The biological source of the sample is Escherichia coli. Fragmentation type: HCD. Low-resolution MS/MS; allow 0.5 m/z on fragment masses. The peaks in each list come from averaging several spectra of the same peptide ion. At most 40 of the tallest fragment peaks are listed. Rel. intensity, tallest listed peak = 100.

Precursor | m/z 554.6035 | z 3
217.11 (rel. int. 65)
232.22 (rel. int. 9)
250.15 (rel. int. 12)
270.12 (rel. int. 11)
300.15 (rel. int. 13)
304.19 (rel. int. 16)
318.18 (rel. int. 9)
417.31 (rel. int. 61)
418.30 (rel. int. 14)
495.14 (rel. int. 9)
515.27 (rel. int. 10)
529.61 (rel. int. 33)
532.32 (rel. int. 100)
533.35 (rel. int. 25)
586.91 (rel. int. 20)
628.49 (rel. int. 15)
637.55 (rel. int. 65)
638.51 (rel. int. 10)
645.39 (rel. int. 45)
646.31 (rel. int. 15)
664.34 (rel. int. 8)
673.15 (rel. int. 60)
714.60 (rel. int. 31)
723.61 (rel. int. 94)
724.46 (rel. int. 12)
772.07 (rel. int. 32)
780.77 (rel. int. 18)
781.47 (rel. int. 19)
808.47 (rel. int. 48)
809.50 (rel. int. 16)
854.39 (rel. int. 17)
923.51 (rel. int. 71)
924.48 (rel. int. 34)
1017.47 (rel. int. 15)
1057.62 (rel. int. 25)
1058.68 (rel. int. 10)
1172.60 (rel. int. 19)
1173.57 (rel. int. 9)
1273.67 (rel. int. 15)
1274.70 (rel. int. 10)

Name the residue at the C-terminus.
It is arginine (R).

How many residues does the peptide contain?
The peptide has 14 residues.

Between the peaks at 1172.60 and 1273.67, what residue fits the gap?
Observed difference: 101.07. Matching residue: threonine (T). Residue mass: 101.05.

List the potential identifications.
TDTATDKDYL[Label:13C(6)]DIER, probability 99%

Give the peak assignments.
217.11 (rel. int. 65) b2
232.22 (rel. int. 9) unknown
250.15 (rel. int. 12) unknown
270.12 (rel. int. 11) unknown
300.15 (rel. int. 13) b3-H2O
304.19 (rel. int. 16) y2
318.18 (rel. int. 9) b3
417.31 (rel. int. 61) y3
418.30 (rel. int. 14) y3 13C
495.14 (rel. int. 9) unknown
515.27 (rel. int. 10) unknown
529.61 (rel. int. 33) y8(2+)
532.32 (rel. int. 100) y4
533.35 (rel. int. 25) y4 13C
586.91 (rel. int. 20) y9(2+)
628.49 (rel. int. 15) y10-H2O(2+)
637.55 (rel. int. 65) y10(2+)
638.51 (rel. int. 10) unknown
645.39 (rel. int. 45) unknown
646.31 (rel. int. 15) unknown
664.34 (rel. int. 8) unknown
673.15 (rel. int. 60) y11(2+)
714.60 (rel. int. 31) unknown
723.61 (rel. int. 94) y12(2+)
724.46 (rel. int. 12) unknown
772.07 (rel. int. 32) y13-H2O(2+)
780.77 (rel. int. 18) y13(2+)
781.47 (rel. int. 19) unknown
808.47 (rel. int. 48) unknown
809.50 (rel. int. 16) unknown
854.39 (rel. int. 17) unknown
923.51 (rel. int. 71) unknown
924.48 (rel. int. 34) unknown
1017.47 (rel. int. 15) unknown
1057.62 (rel. int. 25) y8
1058.68 (rel. int. 10) y8 13C
1172.60 (rel. int. 19) y9
1173.57 (rel. int. 9) y9 13C
1273.67 (rel. int. 15) y10
1274.70 (rel. int. 10) y10 13C

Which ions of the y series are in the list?
y2, y3, y4, y8, y9, y10, y11, y12 and y13.

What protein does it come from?
Aminopeptidase N (pepN, P04825), residues 280 to 293.